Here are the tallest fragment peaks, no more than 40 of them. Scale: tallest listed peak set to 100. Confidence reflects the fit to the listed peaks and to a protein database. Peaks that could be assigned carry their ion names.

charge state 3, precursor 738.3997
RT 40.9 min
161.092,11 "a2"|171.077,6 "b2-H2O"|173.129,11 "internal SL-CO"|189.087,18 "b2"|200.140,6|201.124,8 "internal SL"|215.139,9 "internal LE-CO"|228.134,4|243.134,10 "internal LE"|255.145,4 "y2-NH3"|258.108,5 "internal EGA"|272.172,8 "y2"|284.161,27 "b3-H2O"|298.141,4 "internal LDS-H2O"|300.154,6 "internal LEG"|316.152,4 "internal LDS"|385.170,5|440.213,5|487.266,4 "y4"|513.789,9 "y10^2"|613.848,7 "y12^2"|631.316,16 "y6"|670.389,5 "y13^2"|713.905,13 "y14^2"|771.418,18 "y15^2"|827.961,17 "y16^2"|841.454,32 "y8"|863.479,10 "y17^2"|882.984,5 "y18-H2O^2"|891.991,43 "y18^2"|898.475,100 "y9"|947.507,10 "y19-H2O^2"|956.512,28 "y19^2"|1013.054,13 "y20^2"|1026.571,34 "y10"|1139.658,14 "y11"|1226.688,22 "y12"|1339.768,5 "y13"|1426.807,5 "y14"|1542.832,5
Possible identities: {"TSLEGALDSLSLKGPLGSSQPR": 0.99}
Mods: none | Theoretical neutral mass: 2212.1699 Da | Mass error: +3.3 ppm | Intensity explained: 96% | Cleavages seen: 16 of 21 | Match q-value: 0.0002 | Measured neutral mass: 2212.177 Da | Residues the ladder does not order: T1-S2, P15-L16, G17-S18, S19-Q20, P21-R22

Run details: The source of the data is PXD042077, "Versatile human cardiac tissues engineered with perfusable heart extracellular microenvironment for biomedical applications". The sample was sourced from Sus scrofa domesticus. Sample conditions: material: decellularized heart extracellular matrix hydrogel. Proteolytic enzyme: trypsin. Acquired on Q Exactive HF with HCD.